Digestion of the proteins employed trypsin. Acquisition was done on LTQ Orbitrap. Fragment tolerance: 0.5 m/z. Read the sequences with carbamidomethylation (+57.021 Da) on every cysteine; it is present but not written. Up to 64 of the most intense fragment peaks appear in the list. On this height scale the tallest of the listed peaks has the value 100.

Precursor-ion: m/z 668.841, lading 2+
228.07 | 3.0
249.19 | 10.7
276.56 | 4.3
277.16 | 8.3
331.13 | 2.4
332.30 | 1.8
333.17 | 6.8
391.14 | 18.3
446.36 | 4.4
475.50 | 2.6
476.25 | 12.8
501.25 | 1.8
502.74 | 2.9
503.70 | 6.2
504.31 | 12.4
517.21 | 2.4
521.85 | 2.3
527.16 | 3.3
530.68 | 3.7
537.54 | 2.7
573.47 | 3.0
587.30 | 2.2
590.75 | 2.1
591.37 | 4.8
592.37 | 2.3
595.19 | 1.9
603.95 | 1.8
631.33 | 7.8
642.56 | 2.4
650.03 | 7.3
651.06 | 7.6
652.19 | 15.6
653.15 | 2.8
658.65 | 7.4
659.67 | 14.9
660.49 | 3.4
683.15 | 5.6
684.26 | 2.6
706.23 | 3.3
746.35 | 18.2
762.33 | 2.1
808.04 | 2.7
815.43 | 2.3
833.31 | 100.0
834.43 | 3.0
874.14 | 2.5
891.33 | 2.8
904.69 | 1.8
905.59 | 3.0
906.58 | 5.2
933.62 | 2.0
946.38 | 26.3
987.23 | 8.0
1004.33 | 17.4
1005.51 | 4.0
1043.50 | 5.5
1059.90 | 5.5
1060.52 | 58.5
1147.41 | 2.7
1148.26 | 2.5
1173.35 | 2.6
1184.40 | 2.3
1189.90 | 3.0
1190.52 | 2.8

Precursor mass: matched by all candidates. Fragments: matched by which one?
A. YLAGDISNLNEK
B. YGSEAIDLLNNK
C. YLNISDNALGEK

The answer is C, YLNISDNALGEK. b and y ions matched in the spectrum: 9 for A, 3 for B and 20 for C.

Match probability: 0.99
Ions assigned: 833.31 -> y8, 1060.52 -> y10, 946.38 -> y9, 391.14 -> b3, 746.35 -> y7, 1004.33 -> b9, 659.67 -> prec-H2O 2+, 476.25 -> a4, 504.31 -> b4, 249.19 -> a2, 277.16 -> b2, 631.33 -> y6, 333.17 -> y3, 591.37 -> b5, 446.36 -> y4, 1005.51 -> b9 isotope, 706.23 -> b6, 834.43 -> y8 isotope, 1190.52 -> b11, 891.33 -> b8, 517.21 -> y5, 592.37 -> b5 isotope, 815.43 -> y8-H2O, 587.30 -> y11 2+